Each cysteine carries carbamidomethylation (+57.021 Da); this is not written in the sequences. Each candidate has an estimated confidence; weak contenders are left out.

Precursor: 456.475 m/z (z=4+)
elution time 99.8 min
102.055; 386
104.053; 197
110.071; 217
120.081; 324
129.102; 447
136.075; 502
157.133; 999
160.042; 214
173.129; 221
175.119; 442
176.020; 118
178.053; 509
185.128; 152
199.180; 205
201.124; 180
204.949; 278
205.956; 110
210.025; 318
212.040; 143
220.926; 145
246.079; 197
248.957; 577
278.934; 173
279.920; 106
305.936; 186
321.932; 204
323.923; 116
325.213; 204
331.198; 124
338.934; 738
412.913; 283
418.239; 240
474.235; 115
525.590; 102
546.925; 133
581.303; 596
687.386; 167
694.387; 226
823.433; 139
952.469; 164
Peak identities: 175.119 is y1 +R, 418.239 is y3 +KD, 581.303 is y4 +Y, 694.387 is y5 +I, 823.433 is y6 +E, 952.469 is y7 +E, 546.925 is y13³⁺, 185.128 is b2 +AI, 157.133 is a2, 102.055 is imm(E), 104.053 is imm(M), 110.071 is imm(H), 136.075 is imm(Y)
Interpretation: AIMAHM[+15.9949]TVEEIYKDR
Posterior probability: 60%
Also possible: AIM[+15.9949]AHMTVEEIYKDR (40%)
These differ only in where the modification sits.

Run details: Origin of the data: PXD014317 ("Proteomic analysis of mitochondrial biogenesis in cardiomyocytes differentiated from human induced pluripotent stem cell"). Organisms in this study: Homo sapiens and Mus musculus. The study asks which mitochondrial pathways and regulators change during differentiation and maturation of cardiomyocytes derived from human induced pluripotent stem cells. Mitochondria-enriched protein extracts from cardiomyocytes made from cardiac-fibroblast- or dermal-fibroblast-derived iPSC lines were profiled at several differentiation days (about 12 to 115), and neonatal and adult mouse hearts were profiled for comparison. Experimental condition: material: iPSC-derived cardiomyocytes; time: day 105 of differentiation; extract: mitochondria-enriched protein extract. For digestion, trypsin was used. The instrument used was Q Exactive.